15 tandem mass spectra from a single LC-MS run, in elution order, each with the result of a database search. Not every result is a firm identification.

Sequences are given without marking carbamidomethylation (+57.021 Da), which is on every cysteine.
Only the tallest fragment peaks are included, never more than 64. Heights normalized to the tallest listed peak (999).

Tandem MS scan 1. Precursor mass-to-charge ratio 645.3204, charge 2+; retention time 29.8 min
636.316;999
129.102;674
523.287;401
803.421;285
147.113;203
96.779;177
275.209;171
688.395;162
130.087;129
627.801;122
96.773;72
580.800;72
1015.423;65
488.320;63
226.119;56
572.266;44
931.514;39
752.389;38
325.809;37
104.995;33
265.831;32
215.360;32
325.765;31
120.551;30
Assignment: EDNKDAENVKK 0.99
Fragment assignments:
636.316;999 "prec-H2O(2+)"
129.102;674 "y1-H2O"
523.287;401 "y9(2+)"
803.421;285 "y7"
147.113;203 "y1"
96.779;177 "unassigned"
275.209;171 "y2"
688.395;162 "y6"
130.087;129 "y1-NH3"
627.801;122 "unassigned"
96.773;72 "unassigned"
580.800;72 "y10(2+)"
1015.423;65 "b9"
488.320;63 "y4"
226.119;56 "unassigned"
572.266;44 "b10(2+)"
931.514;39 "y8"
752.389;38 "unassigned"
325.809;37 "unassigned"
104.995;33 "unassigned"
265.831;32 "unassigned"
215.360;32 "unassigned"
325.765;31 "unassigned"
120.551;30 "unassigned"

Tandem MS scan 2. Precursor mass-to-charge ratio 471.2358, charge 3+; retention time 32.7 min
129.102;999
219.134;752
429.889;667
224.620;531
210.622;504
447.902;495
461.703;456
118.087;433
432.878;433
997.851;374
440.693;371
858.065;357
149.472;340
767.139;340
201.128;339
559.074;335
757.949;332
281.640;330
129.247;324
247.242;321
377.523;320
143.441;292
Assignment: KAQHNENNKETV 0.60
Fragment assignments:
129.102;999 "unassigned"
219.134;752 "y2"
429.889;667 "unassigned"
224.620;531 "b4-NH3(2+)"
210.622;504 "unassigned"
447.902;495 "unassigned"
461.703;456 "unassigned"
118.087;433 "y1"
432.878;433 "unassigned"
997.851;374 "unassigned"
440.693;371 "unassigned"
858.065;357 "unassigned"
149.472;340 "unassigned"
767.139;340 "unassigned"
201.128;339 "unassigned"
559.074;335 "unassigned"
757.949;332 "unassigned"
281.640;330 "b5-NH3(2+)"
129.247;324 "unassigned"
247.242;321 "unassigned"
377.523;320 "unassigned"
143.441;292 "unassigned"

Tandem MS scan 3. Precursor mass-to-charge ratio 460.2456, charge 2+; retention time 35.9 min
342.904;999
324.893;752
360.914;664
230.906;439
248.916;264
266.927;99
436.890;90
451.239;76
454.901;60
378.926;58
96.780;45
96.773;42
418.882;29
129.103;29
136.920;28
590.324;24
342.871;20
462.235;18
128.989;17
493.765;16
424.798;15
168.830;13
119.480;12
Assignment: ESIKDTAR 0.90
Fragment assignments:
342.904;999 "unassigned"
324.893;752 "unassigned"
360.914;664 "unassigned"
230.906;439 "unassigned"
248.916;264 "unassigned"
266.927;99 "unassigned"
436.890;90 "unassigned"
451.239;76 "prec-H2O(2+)"
454.901;60 "unassigned"
378.926;58 "unassigned"
96.780;45 "unassigned"
96.773;42 "unassigned"
418.882;29 "unassigned"
129.103;29 "unassigned"
136.920;28 "unassigned"
590.324;24 "y5"
342.871;20 "unassigned"
462.235;18 "y4"
128.989;17 "unassigned"
493.765;16 "unassigned"
424.798;15 "unassigned"
168.830;13 "unassigned"
119.480;12 "unassigned"

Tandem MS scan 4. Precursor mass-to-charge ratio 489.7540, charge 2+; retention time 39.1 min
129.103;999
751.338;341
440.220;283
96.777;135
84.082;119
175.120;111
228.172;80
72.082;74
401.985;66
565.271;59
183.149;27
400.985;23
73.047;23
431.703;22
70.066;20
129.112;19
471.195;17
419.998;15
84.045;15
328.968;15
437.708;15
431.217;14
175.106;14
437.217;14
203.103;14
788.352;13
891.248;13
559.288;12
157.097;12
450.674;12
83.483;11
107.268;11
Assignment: VKGEQFDR 0.98
Fragment assignments:
129.103;999 "unassigned"
751.338;341 "y6"
440.220;283 "y7(2+)"
96.777;135 "unassigned"
84.082;119 "Imm-K-NH3"
175.120;111 "y1"
228.172;80 "b2"
72.082;74 "Imm-V"
401.985;66 "unassigned"
565.271;59 "y4"
183.149;27 "unassigned"
400.985;23 "unassigned"
73.047;23 "unassigned"
431.703;22 "y7-NH3(2+)"
70.066;20 "unassigned"
129.112;19 "Imm-R"
471.195;17 "unassigned"
419.998;15 "unassigned"
84.045;15 "Imm-E-H2O"
328.968;15 "unassigned"
437.708;15 "unassigned"
431.217;14 "y7-H2O(2+)"
175.106;14 "unassigned"
437.217;14 "y3"
203.103;14 "unassigned"
788.352;13 "unassigned"
891.248;13 "unassigned"
559.288;12 "unassigned"
157.097;12 "unassigned"
450.674;12 "unassigned"
83.483;11 "unassigned"
107.268;11 "unassigned"

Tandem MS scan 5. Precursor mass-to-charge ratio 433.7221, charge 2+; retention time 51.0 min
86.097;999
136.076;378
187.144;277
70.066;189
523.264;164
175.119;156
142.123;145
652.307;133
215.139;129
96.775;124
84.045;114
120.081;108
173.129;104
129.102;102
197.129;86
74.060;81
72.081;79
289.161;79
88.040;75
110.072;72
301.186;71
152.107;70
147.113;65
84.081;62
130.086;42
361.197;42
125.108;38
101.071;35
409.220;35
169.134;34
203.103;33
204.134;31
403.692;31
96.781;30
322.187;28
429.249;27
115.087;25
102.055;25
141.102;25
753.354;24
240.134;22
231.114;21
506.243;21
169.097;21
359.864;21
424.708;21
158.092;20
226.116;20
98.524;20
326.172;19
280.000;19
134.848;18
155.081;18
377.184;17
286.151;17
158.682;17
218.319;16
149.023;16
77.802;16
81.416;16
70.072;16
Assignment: LTENSFR 0.99
Fragment assignments:
86.097;999 "Imm-L/I"
136.076;378 "unassigned"
187.144;277 "a2"
70.066;189 "unassigned"
523.264;164 "y4"
175.119;156 "y1"
142.123;145 "unassigned"
652.307;133 "y5"
215.139;129 "b2"
96.775;124 "unassigned"
84.045;114 "Imm-E-H2O"
120.081;108 "Imm-F"
173.129;104 "unassigned"
129.102;102 "unassigned"
197.129;86 "b2-H2O"
74.060;81 "Imm-T"
72.081;79 "unassigned"
289.161;79 "unassigned"
88.040;75 "unassigned"
110.072;72 "unassigned"
301.186;71 "unassigned"
152.107;70 "unassigned"
147.113;65 "unassigned"
84.081;62 "unassigned"
130.086;42 "unassigned"
361.197;42 "unassigned"
125.108;38 "unassigned"
101.071;35 "unassigned"
409.220;35 "y3"
169.134;34 "unassigned"
203.103;33 "unassigned"
204.134;31 "unassigned"
403.692;31 "unassigned"
96.781;30 "unassigned"
322.187;28 "y2"
429.249;27 "unassigned"
115.087;25 "unassigned"
102.055;25 "Imm-E"
141.102;25 "unassigned"
753.354;24 "y6"
240.134;22 "unassigned"
231.114;21 "unassigned"
506.243;21 "unassigned"
169.097;21 "unassigned"
359.864;21 "unassigned"
424.708;21 "unassigned"
158.092;20 "y1-NH3"
226.116;20 "unassigned"
98.524;20 "unassigned"
326.172;19 "b3-H2O"
280.000;19 "unassigned"
134.848;18 "unassigned"
155.081;18 "unassigned"
377.184;17 "y6(2+)"
286.151;17 "unassigned"
158.682;17 "unassigned"
218.319;16 "unassigned"
149.023;16 "unassigned"
77.802;16 "unassigned"
81.416;16 "unassigned"
70.072;16 "unassigned"

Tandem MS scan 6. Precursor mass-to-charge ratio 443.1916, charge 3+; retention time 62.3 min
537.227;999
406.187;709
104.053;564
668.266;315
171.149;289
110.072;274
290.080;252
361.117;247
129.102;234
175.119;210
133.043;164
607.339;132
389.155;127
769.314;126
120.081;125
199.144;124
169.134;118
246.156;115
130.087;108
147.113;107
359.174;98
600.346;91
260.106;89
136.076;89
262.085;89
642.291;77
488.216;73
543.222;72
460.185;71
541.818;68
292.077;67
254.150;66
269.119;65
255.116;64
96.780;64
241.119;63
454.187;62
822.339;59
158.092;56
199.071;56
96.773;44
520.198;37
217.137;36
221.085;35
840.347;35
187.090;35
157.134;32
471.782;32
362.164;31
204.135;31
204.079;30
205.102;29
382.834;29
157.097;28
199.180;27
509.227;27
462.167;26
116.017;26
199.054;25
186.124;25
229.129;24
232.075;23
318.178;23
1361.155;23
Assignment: VVCEATMMCAR 0.99
Fragment assignments:
537.227;999 "y4"
406.187;709 "y3"
104.053;564 "Imm-M"
668.266;315 "y5"
171.149;289 "a2"
110.072;274 "unassigned"
290.080;252 "internal-CE"
361.117;247 "internal-CEA"
129.102;234 "unassigned"
175.119;210 "y1"
133.043;164 "Imm-C(cam)"
607.339;132 "unassigned"
389.155;127 "unassigned"
769.314;126 "y6"
120.081;125 "unassigned"
199.144;124 "b2"
169.134;118 "unassigned"
246.156;115 "y2"
130.087;108 "unassigned"
147.113;107 "unassigned"
359.174;98 "b3"
600.346;91 "unassigned"
260.106;89 "internal-VC"
136.076;89 "unassigned"
262.085;89 "internal-CE-CO"
642.291;77 "b6-H2O"
488.216;73 "b4"
543.222;72 "unassigned"
460.185;71 "internal-VCEA"
541.818;68 "unassigned"
292.077;67 "internal-MC"
254.150;66 "unassigned"
269.119;65 "y4(2+)"
255.116;64 "unassigned"
96.780;64 "unassigned"
241.119;63 "unassigned"
454.187;62 "unassigned"
822.339;59 "y7-H2O"
158.092;56 "y1-NH3"
199.071;56 "unassigned"
96.773;44 "unassigned"
520.198;37 "y4-NH3"
217.137;36 "unassigned"
221.085;35 "unassigned"
840.347;35 "y7"
187.090;35 "unassigned"
157.134;32 "unassigned"
471.782;32 "unassigned"
362.164;31 "unassigned"
204.135;31 "unassigned"
204.079;30 "internal-CA-CO"
205.102;29 "unassigned"
382.834;29 "unassigned"
157.097;28 "unassigned"
199.180;27 "unassigned"
509.227;27 "unassigned"
462.167;26 "internal-CEAT"
116.017;26 "unassigned"
199.054;25 "unassigned"
186.124;25 "unassigned"
229.129;24 "y2-NH3"
232.075;23 "internal-CA"
318.178;23 "unassigned"
1361.155;23 "unassigned"

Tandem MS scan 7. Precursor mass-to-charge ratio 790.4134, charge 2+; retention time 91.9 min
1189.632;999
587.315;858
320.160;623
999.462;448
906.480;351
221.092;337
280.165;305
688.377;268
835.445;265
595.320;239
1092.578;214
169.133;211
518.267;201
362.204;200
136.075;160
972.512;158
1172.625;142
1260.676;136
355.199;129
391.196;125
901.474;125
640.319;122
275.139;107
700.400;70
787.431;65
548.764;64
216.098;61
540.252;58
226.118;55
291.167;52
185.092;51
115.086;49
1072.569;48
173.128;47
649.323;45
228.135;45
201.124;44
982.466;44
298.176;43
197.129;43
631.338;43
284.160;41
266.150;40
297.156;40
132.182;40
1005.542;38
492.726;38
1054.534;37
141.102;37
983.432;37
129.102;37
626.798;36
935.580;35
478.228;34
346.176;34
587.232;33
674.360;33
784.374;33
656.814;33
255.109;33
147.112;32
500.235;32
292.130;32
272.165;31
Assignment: YGVAPSVAFGLGTANR 0.99
Fragment assignments:
1189.632;999 "y12"
587.315;858 "unassigned"
320.160;623 "b3"
999.462;448 "unassigned"
906.480;351 "y9"
221.092;337 "b2"
280.165;305 "unassigned"
688.377;268 "y7"
835.445;265 "y8"
595.320;239 "y12(2+)"
1092.578;214 "y11"
169.133;211 "unassigned"
518.267;201 "y5"
362.204;200 "unassigned"
136.075;160 "Imm-Y"
972.512;158 "unassigned"
1172.625;142 "y12-NH3"
1260.676;136 "y13"
355.199;129 "internal-VAPS"
391.196;125 "b4"
901.474;125 "unassigned"
640.319;122 "unassigned"
275.139;107 "unassigned"
700.400;70 "unassigned"
787.431;65 "unassigned"
548.764;64 "unassigned"
216.098;61 "unassigned"
540.252;58 "unassigned"
226.118;55 "unassigned"
291.167;52 "unassigned"
185.092;51 "internal-PS"
115.086;49 "unassigned"
1072.569;48 "unassigned"
173.128;47 "unassigned"
649.323;45 "unassigned"
228.135;45 "internal-GVA"
201.124;44 "unassigned"
982.466;44 "unassigned"
298.176;43 "unassigned"
197.129;43 "unassigned"
631.338;43 "unassigned"
284.160;41 "internal-PSV"
266.150;40 "internal-PSV-H2O"
297.156;40 "unassigned"
132.182;40 "unassigned"
1005.542;38 "y10"
492.726;38 "unassigned"
1054.534;37 "unassigned"
141.102;37 "unassigned"
983.432;37 "unassigned"
129.102;37 "unassigned"
626.798;36 "unassigned"
935.580;35 "unassigned"
478.228;34 "unassigned"
346.176;34 "unassigned"
587.232;33 "unassigned"
674.360;33 "b7"
784.374;33 "unassigned"
656.814;33 "unassigned"
255.109;33 "unassigned"
147.112;32 "unassigned"
500.235;32 "unassigned"
292.130;32 "unassigned"
272.165;31 "unassigned"
Probably mixed in: SQTVHFQGNPVTVANSIPQAGSK [z=3] - 147.11 = y1, 216.10 = b2, 291.17 = y3, 362.20 = y4, 587.32 = y6, 700.40 = y7, 787.43 = y8, 901.47 = y9, 972.51 = y10, 999.46 = b9

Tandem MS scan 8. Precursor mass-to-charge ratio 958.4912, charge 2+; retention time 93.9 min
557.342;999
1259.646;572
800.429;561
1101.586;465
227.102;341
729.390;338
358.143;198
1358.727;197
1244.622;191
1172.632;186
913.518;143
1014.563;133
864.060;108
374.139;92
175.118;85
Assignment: LSPEMVSASTLAGDPITAR 0.99
Fragment assignments:
557.342;999 "y5"
1259.646;572 "y13"
800.429;561 "y8"
1101.586;465 "y11"
227.102;341 "internal-PE"
729.390;338 "y7"
358.143;198 "internal-PEM"
1358.727;197 "y14"
1244.622;191 "b13"
1172.632;186 "y12"
913.518;143 "y9"
1014.563;133 "y10"
864.060;108 "unassigned"
374.139;92 "unassigned"
175.118;85 "y1"

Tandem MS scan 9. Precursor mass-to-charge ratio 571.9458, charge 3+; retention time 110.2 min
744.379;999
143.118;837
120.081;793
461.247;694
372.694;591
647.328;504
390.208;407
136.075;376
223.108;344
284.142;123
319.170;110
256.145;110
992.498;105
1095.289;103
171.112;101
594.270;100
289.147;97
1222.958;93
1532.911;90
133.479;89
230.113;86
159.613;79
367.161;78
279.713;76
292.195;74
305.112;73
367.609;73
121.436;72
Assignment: GISYETATFPWAASGR 0.90
Fragment assignments:
744.379;999 "y7"
143.118;837 "a2"
120.081;793 "Imm-F"
461.247;694 "y5"
372.694;591 "y7(2+)"
647.328;504 "y6"
390.208;407 "y4"
136.075;376 "Imm-Y"
223.108;344 "unassigned"
284.142;123 "internal-PW"
319.170;110 "y3"
256.145;110 "internal-PW-CO"
992.498;105 "y9"
1095.289;103 "unassigned"
171.112;101 "b2"
594.270;100 "unassigned"
289.147;97 "unassigned"
1222.958;93 "unassigned"
1532.911;90 "unassigned"
133.479;89 "unassigned"
230.113;86 "internal-AAS"
159.613;79 "unassigned"
367.161;78 "unassigned"
279.713;76 "unassigned"
292.195;74 "unassigned"
305.112;73 "unassigned"
367.609;73 "unassigned"
121.436;72 "unassigned"

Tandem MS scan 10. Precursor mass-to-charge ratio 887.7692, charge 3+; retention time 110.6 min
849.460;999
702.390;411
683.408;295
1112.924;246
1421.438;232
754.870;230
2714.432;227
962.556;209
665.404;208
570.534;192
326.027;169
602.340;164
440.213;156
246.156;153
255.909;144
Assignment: LTGGLQLPNDETGDCQLFTQNLAR 0.60
Fragment assignments:
849.460;999 "y7"
702.390;411 "y6"
683.408;295 "b7"
1112.924;246 "unassigned"
1421.438;232 "unassigned"
754.870;230 "unassigned"
2714.432;227 "unassigned"
962.556;209 "unassigned"
665.404;208 "b7-H2O"
570.534;192 "unassigned"
326.027;169 "unassigned"
602.340;164 "unassigned"
440.213;156 "internal-LPND"
246.156;153 "y2"
255.909;144 "unassigned"

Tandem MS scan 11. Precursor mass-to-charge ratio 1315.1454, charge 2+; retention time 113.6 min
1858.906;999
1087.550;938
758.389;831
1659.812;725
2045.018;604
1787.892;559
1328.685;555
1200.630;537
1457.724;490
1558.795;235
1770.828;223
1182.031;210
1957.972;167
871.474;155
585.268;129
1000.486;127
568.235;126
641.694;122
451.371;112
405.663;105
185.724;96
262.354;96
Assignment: NANDGISVAQTTEGALSEINNNLQR 0.99
Fragment assignments:
1858.906;999 "y17"
1087.550;938 "y9"
758.389;831 "y6"
1659.812;725 "y15"
2045.018;604 "y19"
1787.892;559 "y16"
1328.685;555 "y12"
1200.630;537 "y10"
1457.724;490 "y13"
1558.795;235 "y14"
1770.828;223 "y16-NH3"
1182.031;210 "unassigned"
1957.972;167 "y18"
871.474;155 "y7"
585.268;129 "b6"
1000.486;127 "unassigned"
568.235;126 "b6-NH3"
641.694;122 "unassigned"
451.371;112 "unassigned"
405.663;105 "unassigned"
185.724;96 "unassigned"
262.354;96 "unassigned"

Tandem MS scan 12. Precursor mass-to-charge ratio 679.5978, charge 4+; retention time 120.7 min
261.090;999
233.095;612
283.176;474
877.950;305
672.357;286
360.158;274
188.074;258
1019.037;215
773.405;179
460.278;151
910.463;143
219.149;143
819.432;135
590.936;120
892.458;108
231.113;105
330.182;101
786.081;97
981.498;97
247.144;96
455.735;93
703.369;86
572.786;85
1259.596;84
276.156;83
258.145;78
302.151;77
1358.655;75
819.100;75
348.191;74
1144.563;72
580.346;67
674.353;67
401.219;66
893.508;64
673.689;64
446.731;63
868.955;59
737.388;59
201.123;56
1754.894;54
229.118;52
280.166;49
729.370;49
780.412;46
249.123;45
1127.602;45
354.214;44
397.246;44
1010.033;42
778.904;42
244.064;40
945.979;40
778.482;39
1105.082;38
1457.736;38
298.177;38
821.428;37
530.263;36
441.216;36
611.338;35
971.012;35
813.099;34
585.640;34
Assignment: MEVFTAPGKPTVVVDYAHTPDALEK 0.99
Fragment assignments:
261.090;999 "b2"
233.095;612 "a2"
283.176;474 "internal-PGK"
877.950;305 "y16(2+)"
672.357;286 "y6"
360.158;274 "b3"
188.074;258 "unassigned"
1019.037;215 "y19(2+)"
773.405;179 "y7"
460.278;151 "y4"
910.463;143 "y8"
219.149;143 "internal-VF-CO"
819.432;135 "y23(3+)+i"
590.936;120 "unassigned"
892.458;108 "y8-H2O"
231.113;105 "internal-FT-H2O"
330.182;101 "internal-VFT-H2O"
786.081;97 "y22(3+)"
981.498;97 "y9"
247.144;96 "internal-VF"
455.735;93 "y8(2+)"
703.369;86 "y20(3+)"
572.786;85 "y10(2+)"
1259.596;84 "y11"
276.156;83 "y2"
258.145;78 "y2-H2O"
302.151;77 "unassigned"
1358.655;75 "y12"
819.100;75 "y23(3+)"
348.191;74 "internal-VFT"
1144.563;72 "y10"
580.346;67 "internal-PGKPTV"
674.353;67 "unassigned"
401.219;66 "unassigned"
893.508;64 "unassigned"
673.689;64 "unassigned"
446.731;63 "y8-H2O(2+)"
868.955;59 "y16-H2O(2+)"
737.388;59 "unassigned"
201.123;56 "internal-TV"
1754.894;54 "y16"
229.118;52 "internal-EV"
280.166;49 "internal-PTV-H2O"
729.370;49 "y13(2+)"
780.412;46 "unassigned"
249.123;45 "internal-FT"
1127.602;45 "unassigned"
354.214;44 "internal-APGK"
397.246;44 "internal-PTVV"
1010.033;42 "y19-H2O(2+)"
778.904;42 "y14(2+)"
244.064;40 "unassigned"
945.979;40 "unassigned"
778.482;39 "unassigned"
1105.082;38 "y21(2+)"
1457.736;38 "y13"
298.177;38 "internal-PTV"
821.428;37 "unassigned"
530.263;36 "unassigned"
441.216;36 "unassigned"
611.338;35 "internal-PTVVVD"
971.012;35 "unassigned"
813.099;34 "unassigned"
585.640;34 "y16(3+)"

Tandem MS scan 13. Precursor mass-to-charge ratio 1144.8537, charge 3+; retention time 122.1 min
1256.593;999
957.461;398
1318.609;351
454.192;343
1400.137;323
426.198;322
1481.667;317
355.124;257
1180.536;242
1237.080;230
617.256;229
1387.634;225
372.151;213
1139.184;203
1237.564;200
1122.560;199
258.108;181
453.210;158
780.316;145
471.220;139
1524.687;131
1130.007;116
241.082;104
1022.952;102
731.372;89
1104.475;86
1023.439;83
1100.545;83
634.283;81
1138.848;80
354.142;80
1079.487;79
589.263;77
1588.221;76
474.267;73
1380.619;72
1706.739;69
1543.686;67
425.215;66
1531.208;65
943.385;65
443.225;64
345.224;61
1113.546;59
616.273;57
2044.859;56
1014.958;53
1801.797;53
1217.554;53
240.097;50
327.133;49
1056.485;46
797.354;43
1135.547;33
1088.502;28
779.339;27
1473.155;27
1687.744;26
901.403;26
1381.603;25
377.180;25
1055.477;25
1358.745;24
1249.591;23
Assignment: QENVYYYITTLNENYHMPAMPEGAEEGIR 0.99
Fragment assignments:
1256.593;999 "y12"
957.461;398 "y9"
1318.609;351 "y23(2+)"
454.192;343 "b4-NH3"
1400.137;323 "y24(2+)"
426.198;322 "unassigned"
1481.667;317 "y25(2+)"
355.124;257 "b3-NH3"
1180.536;242 "y21(2+)"
1237.080;230 "y22(2+)"
617.256;229 "b5-NH3"
1387.634;225 "y13"
372.151;213 "b3"
1139.184;203 "prec-NH3(3+)"
1237.564;200 "unassigned"
1122.560;199 "unassigned"
258.108;181 "b2"
453.210;158 "b4-H2O"
780.316;145 "b6-NH3"
471.220;139 "b4"
1524.687;131 "y14"
1130.007;116 "y20(2+)"
241.082;104 "b2-NH3"
1022.952;102 "y18(2+)"
731.372;89 "y7"
1104.475;86 "unassigned"
1023.439;83 "unassigned"
1100.545;83 "unassigned"
634.283;81 "b5"
1138.848;80 "prec-H2O(3+)"
354.142;80 "b3-H2O"
1079.487;79 "y19(2+)"
589.263;77 "internal-VYYY"
1588.221;76 "y27(2+)"
474.267;73 "y4"
1380.619;72 "unassigned"
1706.739;69 "unassigned"
1543.686;67 "unassigned"
425.215;66 "unassigned"
1531.208;65 "y26(2+)"
943.385;65 "b7-NH3"
443.225;64 "a4"
345.224;61 "y3"
1113.546;59 "unassigned"
616.273;57 "b5-H2O"
2044.859;56 "unassigned"
1014.958;53 "b16-NH3(2+)"
1801.797;53 "y16"
1217.554;53 "unassigned"
240.097;50 "b2-H2O"
327.133;49 "internal-YY"
1056.485;46 "unassigned"
797.354;43 "unassigned"
1135.547;33 "unassigned"
1088.502;28 "y10"
779.339;27 "b6-H2O"
1473.155;27 "y25-NH3(2+)"
1687.744;26 "y15"
901.403;26 "y16(2+)"
1381.603;25 "unassigned"
377.180;25 "internal-NVY"
1055.477;25 "b8-H2O"
1358.745;24 "unassigned"
1249.591;23 "unassigned"

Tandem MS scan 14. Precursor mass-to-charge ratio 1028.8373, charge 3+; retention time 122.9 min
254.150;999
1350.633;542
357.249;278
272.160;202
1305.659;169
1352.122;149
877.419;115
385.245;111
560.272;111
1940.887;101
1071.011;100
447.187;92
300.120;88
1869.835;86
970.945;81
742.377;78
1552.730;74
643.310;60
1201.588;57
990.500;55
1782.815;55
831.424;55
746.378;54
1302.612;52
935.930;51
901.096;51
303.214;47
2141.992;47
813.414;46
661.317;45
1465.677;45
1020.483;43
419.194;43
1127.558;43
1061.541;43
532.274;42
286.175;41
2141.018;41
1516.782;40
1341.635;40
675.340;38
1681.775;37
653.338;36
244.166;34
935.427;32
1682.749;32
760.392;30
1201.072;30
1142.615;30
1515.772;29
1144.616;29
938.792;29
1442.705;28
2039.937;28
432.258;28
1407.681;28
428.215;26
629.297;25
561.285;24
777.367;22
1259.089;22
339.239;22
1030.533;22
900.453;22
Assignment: VTAIPSDFITVASTESCPFAIMANEEKR 0.99
Fragment assignments:
254.150;999 "b3-H2O"
1350.633;542 "y24(2+)"
357.249;278 "a4"
272.160;202 "b3"
1305.659;169 "y11"
1352.122;149 "unassigned"
877.419;115 "y7"
385.245;111 "b4"
560.272;111 "internal-PSDFI"
1940.887;101 "y17"
1071.011;100 "y19(2+)"
447.187;92 "internal-PSDF"
300.120;88 "internal-PSD"
1869.835;86 "y16"
970.945;81 "y17(2+)"
742.377;78 "unassigned"
1552.730;74 "y13"
643.310;60 "unassigned"
1201.588;57 "unassigned"
990.500;55 "y8"
1782.815;55 "y15"
831.424;55 "b8"
746.378;54 "y6"
1302.612;52 "unassigned"
935.930;51 "y16(2+)+i"
901.096;51 "unassigned"
303.214;47 "y2"
2141.992;47 "unassigned"
813.414;46 "b8-H2O"
661.317;45 "internal-PSDFIT"
1465.677;45 "y12"
1020.483;43 "y18(2+)"
419.194;43 "unassigned"
1127.558;43 "y20(2+)"
1061.541;43 "y9"
532.274;42 "unassigned"
286.175;41 "internal-TAI"
2141.018;41 "y19"
1516.782;40 "unassigned"
1341.635;40 "y24-H2O(2+)"
675.340;38 "y5"
1681.775;37 "y14"
653.338;36 "y11(2+)"
244.166;34 "a3"
935.427;32 "y16(2+)"
1682.749;32 "unassigned"
760.392;30 "unassigned"
1201.072;30 "y21(2+)"
1142.615;30 "unassigned"
1515.772;29 "unassigned"
1144.616;29 "b11"
938.792;29 "unassigned"
1442.705;28 "y26(2+)"
2039.937;28 "y18"
432.258;28 "y3"
1407.681;28 "unassigned"
428.215;26 "unassigned"
629.297;25 "unassigned"
561.285;24 "unassigned"
777.367;22 "unassigned"
1259.089;22 "unassigned"
339.239;22 "unassigned"
1030.533;22 "unassigned"
900.453;22 "unassigned"

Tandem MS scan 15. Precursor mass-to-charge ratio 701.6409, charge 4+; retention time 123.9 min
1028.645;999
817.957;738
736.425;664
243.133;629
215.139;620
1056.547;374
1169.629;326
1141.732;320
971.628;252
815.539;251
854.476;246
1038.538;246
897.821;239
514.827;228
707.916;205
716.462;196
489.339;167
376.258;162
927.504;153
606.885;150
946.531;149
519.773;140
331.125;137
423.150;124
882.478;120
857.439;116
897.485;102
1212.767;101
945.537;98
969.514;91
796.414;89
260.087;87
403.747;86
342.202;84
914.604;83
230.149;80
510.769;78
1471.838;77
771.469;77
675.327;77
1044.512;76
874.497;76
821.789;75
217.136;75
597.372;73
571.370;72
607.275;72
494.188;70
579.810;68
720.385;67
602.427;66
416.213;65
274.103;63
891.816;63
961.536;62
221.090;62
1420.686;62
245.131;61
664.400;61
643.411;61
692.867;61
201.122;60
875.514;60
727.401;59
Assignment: IEVVRGPMSSLYGSDALGGVVNIITKK 0.99
Fragment assignments:
1028.645;999 "y10"
817.957;738 "y16(2+)"
736.425;664 "y15(2+)"
243.133;629 "b2"
215.139;620 "a2"
1056.547;374 "b10"
1169.629;326 "b11"
1141.732;320 "y11"
971.628;252 "y9"
815.539;251 "y7"
854.476;246 "y25(3+)"
1038.538;246 "b10-H2O"
897.821;239 "y26(3+)+i"
514.827;228 "y10(2+)"
707.916;205 "y14(2+)"
716.462;196 "y6"
489.339;167 "y4"
376.258;162 "y3"
927.504;153 "unassigned"
606.885;150 "y12(2+)"
946.531;149 "unassigned"
519.773;140 "b10-H2O(2+)"
331.125;137 "internal-GSDA"
423.150;124 "internal-YGSD"
882.478;120 "b8"
857.439;116 "unassigned"
897.485;102 "y26(3+)"
1212.767;101 "y12"
945.537;98 "unassigned"
969.514;91 "b9"
796.414;89 "unassigned"
260.087;87 "internal-GSD"
403.747;86 "unassigned"
342.202;84 "b3"
914.604;83 "y8"
230.149;80 "internal-TK"
510.769;78 "unassigned"
1471.838;77 "y15"
771.469;77 "unassigned"
675.327;77 "unassigned"
1044.512;76 "unassigned"
874.497;76 "y17(2+)"
821.789;75 "unassigned"
217.136;75 "unassigned"
597.372;73 "b5"
571.370;72 "y11(2+)"
607.275;72 "unassigned"
494.188;70 "unassigned"
579.810;68 "unassigned"
720.385;67 "unassigned"
602.427;66 "y5"
416.213;65 "unassigned"
274.103;63 "internal-SDA"
891.816;63 "unassigned"
961.536;62 "y19(2+)"
221.090;62 "internal-YG"
1420.686;62 "unassigned"
245.131;61 "unassigned"
664.400;61 "y13(2+)"
643.411;61 "unassigned"
692.867;61 "unassigned"
201.122;60 "internal-SL"
875.514;60 "unassigned"
727.401;59 "unassigned"

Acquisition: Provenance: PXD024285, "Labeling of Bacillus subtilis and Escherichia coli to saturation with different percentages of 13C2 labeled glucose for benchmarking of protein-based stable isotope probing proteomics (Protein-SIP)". Species listed for the study: Escherichia coli and Bacillus subtilis subsp. subtilis 6051-HGW. Sample conditions: strain: K12; material: cells; medium: M9 minimal medium with glucose; treatment: glucose-2-13C labeling; dose: 0% 13C2 glucose (natural abundance). The peptides come from proteins digested with trypsin. The spectra come from Q Exactive Plus, and fragmentation was by HCD.